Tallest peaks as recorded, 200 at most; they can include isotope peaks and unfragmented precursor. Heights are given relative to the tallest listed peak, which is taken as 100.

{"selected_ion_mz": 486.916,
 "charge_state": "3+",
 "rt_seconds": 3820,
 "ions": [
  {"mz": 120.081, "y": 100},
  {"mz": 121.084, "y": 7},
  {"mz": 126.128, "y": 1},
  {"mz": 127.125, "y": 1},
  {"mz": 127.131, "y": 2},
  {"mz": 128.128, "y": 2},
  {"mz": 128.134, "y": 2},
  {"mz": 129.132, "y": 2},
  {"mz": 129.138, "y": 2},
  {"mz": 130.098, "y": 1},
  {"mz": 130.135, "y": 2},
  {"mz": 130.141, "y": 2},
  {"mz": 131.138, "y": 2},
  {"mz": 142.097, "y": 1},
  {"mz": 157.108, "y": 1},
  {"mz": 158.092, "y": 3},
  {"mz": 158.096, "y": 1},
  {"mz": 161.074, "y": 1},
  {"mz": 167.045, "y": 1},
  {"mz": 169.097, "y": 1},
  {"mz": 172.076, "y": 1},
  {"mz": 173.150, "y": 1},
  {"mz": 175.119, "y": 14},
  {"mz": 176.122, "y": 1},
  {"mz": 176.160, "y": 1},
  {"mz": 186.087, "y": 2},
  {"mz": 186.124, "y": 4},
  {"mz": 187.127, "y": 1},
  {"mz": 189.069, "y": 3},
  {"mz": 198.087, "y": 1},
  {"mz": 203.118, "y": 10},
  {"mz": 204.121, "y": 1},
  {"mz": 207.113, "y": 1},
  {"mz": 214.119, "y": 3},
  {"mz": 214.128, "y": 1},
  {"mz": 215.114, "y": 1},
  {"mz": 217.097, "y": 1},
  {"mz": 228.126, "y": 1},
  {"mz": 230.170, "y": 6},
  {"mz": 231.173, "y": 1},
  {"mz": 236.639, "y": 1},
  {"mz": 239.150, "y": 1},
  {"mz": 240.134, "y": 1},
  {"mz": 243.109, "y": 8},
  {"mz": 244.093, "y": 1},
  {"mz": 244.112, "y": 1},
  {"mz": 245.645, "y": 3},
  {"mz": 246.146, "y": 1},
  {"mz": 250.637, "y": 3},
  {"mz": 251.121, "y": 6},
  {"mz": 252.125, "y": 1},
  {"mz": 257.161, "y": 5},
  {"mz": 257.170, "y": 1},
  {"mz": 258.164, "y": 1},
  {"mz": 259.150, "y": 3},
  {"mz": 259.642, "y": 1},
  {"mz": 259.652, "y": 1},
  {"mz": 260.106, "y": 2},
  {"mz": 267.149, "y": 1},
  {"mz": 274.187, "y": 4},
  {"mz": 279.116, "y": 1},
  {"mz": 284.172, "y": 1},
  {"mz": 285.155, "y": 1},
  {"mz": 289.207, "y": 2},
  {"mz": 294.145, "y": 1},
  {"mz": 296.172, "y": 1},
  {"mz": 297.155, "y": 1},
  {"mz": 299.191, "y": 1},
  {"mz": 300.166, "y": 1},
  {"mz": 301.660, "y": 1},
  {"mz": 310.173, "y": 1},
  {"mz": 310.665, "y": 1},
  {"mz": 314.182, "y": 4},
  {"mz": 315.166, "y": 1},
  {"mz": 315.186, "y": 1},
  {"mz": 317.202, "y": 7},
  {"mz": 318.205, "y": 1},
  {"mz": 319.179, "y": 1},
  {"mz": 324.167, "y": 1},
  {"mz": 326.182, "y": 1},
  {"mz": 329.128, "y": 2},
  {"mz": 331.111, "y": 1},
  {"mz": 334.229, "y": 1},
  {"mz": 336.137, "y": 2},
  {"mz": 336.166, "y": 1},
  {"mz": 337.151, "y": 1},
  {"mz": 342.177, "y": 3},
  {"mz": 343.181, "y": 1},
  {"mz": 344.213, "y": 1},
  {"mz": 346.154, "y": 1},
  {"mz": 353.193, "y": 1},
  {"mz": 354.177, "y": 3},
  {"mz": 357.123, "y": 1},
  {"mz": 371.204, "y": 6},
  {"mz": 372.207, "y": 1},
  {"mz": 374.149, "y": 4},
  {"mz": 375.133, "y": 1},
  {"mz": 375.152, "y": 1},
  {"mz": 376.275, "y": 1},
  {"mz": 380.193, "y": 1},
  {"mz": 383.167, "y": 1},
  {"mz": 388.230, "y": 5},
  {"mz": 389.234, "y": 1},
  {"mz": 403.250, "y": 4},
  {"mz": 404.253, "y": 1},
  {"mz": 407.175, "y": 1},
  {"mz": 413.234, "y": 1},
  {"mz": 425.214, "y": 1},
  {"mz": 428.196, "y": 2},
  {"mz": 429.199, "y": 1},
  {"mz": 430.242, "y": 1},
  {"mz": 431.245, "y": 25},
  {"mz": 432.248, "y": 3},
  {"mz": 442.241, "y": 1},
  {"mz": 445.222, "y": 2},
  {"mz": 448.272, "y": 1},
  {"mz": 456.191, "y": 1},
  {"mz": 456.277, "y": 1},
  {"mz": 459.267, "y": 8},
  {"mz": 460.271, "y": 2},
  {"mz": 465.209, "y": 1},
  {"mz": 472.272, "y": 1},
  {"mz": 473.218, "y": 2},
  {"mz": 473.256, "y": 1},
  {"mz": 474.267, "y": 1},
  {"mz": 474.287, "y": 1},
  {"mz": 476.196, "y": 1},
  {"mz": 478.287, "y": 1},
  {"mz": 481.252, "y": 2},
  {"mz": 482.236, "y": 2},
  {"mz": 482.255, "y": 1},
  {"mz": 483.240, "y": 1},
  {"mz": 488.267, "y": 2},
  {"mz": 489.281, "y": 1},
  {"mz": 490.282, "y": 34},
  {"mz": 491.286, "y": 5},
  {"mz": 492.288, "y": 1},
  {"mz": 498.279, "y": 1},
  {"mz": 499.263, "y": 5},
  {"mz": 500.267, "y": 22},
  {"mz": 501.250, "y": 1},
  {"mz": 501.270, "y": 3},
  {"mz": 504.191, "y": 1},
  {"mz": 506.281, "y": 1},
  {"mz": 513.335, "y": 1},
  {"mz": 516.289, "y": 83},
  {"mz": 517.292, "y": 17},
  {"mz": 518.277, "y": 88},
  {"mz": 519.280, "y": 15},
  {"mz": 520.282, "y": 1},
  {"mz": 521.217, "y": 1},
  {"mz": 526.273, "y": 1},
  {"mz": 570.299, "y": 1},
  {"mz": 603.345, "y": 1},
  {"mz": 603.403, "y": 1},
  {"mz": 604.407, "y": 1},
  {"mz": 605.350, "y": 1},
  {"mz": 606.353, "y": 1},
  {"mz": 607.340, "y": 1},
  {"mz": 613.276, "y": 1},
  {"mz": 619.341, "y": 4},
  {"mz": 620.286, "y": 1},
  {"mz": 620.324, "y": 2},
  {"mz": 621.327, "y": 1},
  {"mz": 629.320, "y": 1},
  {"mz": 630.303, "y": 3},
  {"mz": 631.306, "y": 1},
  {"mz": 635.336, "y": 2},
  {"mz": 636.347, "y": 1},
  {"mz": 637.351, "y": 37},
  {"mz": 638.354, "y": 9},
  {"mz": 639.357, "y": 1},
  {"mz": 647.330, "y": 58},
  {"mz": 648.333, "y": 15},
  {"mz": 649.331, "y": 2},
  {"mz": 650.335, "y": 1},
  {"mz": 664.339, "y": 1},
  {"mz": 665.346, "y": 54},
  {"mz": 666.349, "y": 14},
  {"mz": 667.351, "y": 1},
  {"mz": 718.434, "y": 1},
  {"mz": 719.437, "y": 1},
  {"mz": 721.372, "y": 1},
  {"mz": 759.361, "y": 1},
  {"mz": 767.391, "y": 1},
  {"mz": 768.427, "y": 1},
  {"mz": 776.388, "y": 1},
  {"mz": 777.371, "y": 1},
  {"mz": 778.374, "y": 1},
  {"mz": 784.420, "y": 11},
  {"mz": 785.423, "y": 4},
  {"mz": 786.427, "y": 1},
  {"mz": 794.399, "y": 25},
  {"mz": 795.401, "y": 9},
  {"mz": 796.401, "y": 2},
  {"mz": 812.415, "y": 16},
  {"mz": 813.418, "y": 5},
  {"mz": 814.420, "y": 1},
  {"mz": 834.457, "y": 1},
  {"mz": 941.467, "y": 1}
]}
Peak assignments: 175.119 -> y1; 274.187 -> y2; 388.230 -> y3; 459.267 -> y4; 516.289 -> y5; 647.330 -> y6; 324.167 -> y6^2; 794.399 -> y7; 941.467 -> y8; 317.202 -> b1; 431.245 -> b2; 518.277 -> b3; 665.346 -> b4; 812.415 -> b5; 157.108 -> y1-H2O; 158.092 -> y1-NH3; 257.161 -> y2-NH3; 371.204 -> y3-NH3; 442.241 -> y4-NH3; 499.263 -> y5-NH3; 630.303 -> y6-NH3; 777.371 -> y7-NH3; 413.234 -> b2-H2O; 500.267 -> b3-H2O; 501.250 -> b3-NH3; 289.207 -> a1; 403.250 -> a2; 490.282 -> a3; 637.351 -> a4; 784.420 -> a5; 161.074 -> int MG-CO; 186.087 -> int AN; 186.124 -> int NV-CO; 189.069 -> int MG; 214.119 -> int NV; 243.109 -> int GAN; 251.121 -> int FM-CO; 260.106 -> int MGA; 279.116 -> int FM; 285.155 -> int ANV; 336.137 -> int FMG; 342.177 -> int GANV; 374.149 -> int MGAN; 407.175 -> int FMGA; 120.081 -> imm. F; 230.170 -> tag ion; 126.128 -> reporter; 127.125 -> reporter; 127.131 -> reporter; 128.128 -> reporter; 128.134 -> reporter; 129.132 -> reporter; 129.138 -> reporter; 130.135 -> reporter; 130.141 -> reporter; 131.138 -> reporter; 121.084 -> imm. F iso1; 176.122 -> y1 iso1; 187.127 -> int NV-CO iso1; 231.173 -> tag ion iso1; 244.112 -> int GAN iso1; 252.125 -> int FM-CO iso1; 258.164 -> y2-NH3 iso1; 318.205 -> b1 iso1; 343.181 -> int GANV iso1; 372.207 -> y3-NH3 iso1; 375.152 -> int MGAN iso1; 389.234 -> y3 iso1; 404.253 -> a2 iso1; 432.248 -> b2 iso1; 460.271 -> y4 iso1; 491.286 -> a3 iso1; 492.288 -> a3 iso2; 501.270 -> b3-H2O iso1; 517.292 -> y5 iso1; 519.280 -> b3 iso1; 520.282 -> b3 iso2; 631.306 -> y6-NH3 iso1; 638.354 -> a4 iso1; 639.357 -> a4 iso2; 648.333 -> y6 iso1; 649.331 -> y6 iso2; 650.335 -> y6 iso3; 666.349 -> b4 iso1; 667.351 -> b4 iso2; 778.374 -> y7-NH3 iso1; 785.423 -> a5 iso1; 786.427 -> a5 iso2; 795.401 -> y7 iso1; 796.401 -> y7 iso2; 813.418 -> b5 iso1; 814.420 -> b5 iso2
Candidate sequences:
* [TMT6plex]-SNSFFMGANVR [99%]
Modifications: a TMT 6/10/11-plex tag on the N-terminus | Chemical formula: C61[13C]4H100N17[15N]O18S | Calculated mass: 1457.7288 Da | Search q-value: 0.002 | Organism: Drosophila melanogaster | Measured neutral mass: 1457.726 Da | Order not fixed by the main ion series: none

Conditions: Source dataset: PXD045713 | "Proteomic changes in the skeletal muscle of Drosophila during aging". organism=Drosophila melanogaster. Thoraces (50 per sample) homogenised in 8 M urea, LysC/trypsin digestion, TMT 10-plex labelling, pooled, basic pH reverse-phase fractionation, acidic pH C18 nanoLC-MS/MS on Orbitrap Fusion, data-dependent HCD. Sample details: run type: fraction series; strain: w1118; material: thorax (skeletal muscle), male; mixed conditions: age 1 week and 8 weeks; fraction: 3. The proteins underwent trypsin digestion. These are HCD spectra acquired on Orbitrap Fusion.